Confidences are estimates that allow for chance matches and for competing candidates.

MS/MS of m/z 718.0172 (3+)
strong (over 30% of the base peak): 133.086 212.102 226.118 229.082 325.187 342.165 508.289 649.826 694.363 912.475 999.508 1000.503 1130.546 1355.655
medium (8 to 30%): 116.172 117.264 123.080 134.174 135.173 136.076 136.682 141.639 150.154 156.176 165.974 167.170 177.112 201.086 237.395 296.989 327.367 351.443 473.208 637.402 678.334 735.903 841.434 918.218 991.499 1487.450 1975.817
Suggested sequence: [Acetyl]-GEIMPNIPQMSAFWYAVR - 90%
Mods: acetylation on the N-terminus
Chemical formula: C99H146N24O26S2
Monoisotopic mass: 2151.0282 Da
Matched intensity: 55%
Cleavages seen: 10 of 17
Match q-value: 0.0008
Observed mass: 2151.030 Da
Fragment ions: 508.289 (y4+), 694.363 (y5+), 841.434 (y6+), 912.475 (y7+), 999.508 (y8+), 1130.546 (y9+), 1355.655 (y11+), 678.334 (y11++), 229.082 (b2+), 342.165 (b3+), 473.208 (b4+), 201.086 (a2+), 212.102 (internal PN), 226.118 (internal PQ), 325.187 (internal PNI), 136.076 (imm(Y))

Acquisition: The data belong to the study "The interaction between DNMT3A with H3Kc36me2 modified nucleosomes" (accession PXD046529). organism=Homo sapiens. The sample: material: recombinant DNMT3A1 (1-427) in complex with H3Kc36me2 nucleosomes; treatment: EDC/sulfo-NHS cross-linking; extract: gel bands above DNMT3A1 1-427, tryptic digest. The protease used was trypsin. The instrument was Orbitrap Fusion Lumos.